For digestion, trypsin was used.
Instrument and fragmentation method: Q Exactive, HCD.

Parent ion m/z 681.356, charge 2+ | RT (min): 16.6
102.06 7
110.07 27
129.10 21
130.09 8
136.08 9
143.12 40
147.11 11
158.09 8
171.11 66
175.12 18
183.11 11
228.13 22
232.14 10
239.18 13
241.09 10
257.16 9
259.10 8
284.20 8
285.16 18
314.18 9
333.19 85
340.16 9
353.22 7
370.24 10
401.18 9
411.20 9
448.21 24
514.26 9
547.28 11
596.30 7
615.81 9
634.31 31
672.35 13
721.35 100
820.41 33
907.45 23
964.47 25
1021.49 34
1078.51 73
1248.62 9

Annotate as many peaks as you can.
143.12 a2; 158.09 y1-NH3; 171.11 b2; 175.12 y1; 228.13 internal GLG; 232.14 y2; 259.10 internal GGGS; 284.20 b3; 285.16 internal GLGG; 333.19 y3; 448.21 y4; 547.28 y5; 596.30 y13++; 615.81 y14-H2O++; 634.31 y6; 672.35 prec-H2O++; 721.35 y7; 820.41 y8; 907.45 y9; 964.47 y10; 1021.49 y11; 1078.51 y12; 1248.62 y14

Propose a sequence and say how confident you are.
1) IGLGGGSVSSVDTGR, probability 99%

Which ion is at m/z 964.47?
m/z 964.47 is y10: the last 10 residues (GSVSSVDTGR), charge 1+.

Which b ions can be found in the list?
b2 and b3.

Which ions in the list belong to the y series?
y1, y2, y3, y4, y5, y6, y7, y8, y9, y10, y11, y12, y13 and y14.